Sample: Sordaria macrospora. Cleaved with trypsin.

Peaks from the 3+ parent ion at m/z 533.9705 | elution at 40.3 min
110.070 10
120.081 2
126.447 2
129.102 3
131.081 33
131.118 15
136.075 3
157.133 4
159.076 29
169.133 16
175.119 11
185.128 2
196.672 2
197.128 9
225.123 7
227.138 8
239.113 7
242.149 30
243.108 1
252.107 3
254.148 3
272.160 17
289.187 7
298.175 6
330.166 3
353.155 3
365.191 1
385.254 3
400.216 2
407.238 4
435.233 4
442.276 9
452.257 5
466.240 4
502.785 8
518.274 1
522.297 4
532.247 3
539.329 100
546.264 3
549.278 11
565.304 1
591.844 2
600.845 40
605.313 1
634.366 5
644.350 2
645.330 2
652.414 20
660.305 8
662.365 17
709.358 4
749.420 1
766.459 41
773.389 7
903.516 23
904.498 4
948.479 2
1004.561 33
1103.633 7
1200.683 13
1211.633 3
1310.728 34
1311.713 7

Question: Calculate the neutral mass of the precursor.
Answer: By the relation M = (m/z − 1.00728) × 3, M is 1598.890 Da.

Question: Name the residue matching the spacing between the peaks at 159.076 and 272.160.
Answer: The step is 113.084; leucine or isoleucine (L/I) has residue mass 113.084 and matches it.

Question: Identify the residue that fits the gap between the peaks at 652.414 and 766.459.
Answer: The residue matching the gap of 114.045 is asparagine (N), residue mass 114.043.

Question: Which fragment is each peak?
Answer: y1 (175.119); y3 (385.254); y4 (442.276); y5 (539.329); y6 (652.414); y7 (766.459); y8 (903.516); y8^2 (452.257); y9 (1004.561); y9^2 (502.785); y10 (1103.633); y11 (1200.683); y11^2 (600.845); b2 (159.076); b3 (272.160); b4 (400.216); b9 (948.479); y5-NH3 (522.297); y11-H2O^2 (591.844); y12-H2O (1310.728); y12-NH3 (1311.713); b3-H2O (254.148); a2 (131.081); int AL-CO (157.133); int PV-CO (169.133); int AL (185.128); int PV (197.128); int TH (239.113); int LQ (242.149); int HN (252.107); int PVT (298.175); int THN (353.155); int HNL (365.191); int PVTH (435.233); int THNL (466.240); int PVTHN (549.278); int PVTHNL (662.365); Imm-H (110.070)

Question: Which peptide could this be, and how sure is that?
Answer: SALQPVTHNLPGPIR - high, 99%

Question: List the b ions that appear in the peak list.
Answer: b2, b3, b4 and b9.

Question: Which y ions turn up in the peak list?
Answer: y1, y3, y4, y5, y6, y7, y8, y9, y10 and y11.

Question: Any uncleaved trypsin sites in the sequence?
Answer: There are none.

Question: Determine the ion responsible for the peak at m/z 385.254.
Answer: m/z 385.254 is assigned as y3, that is, the last 3 residues (PIR), charge 1+.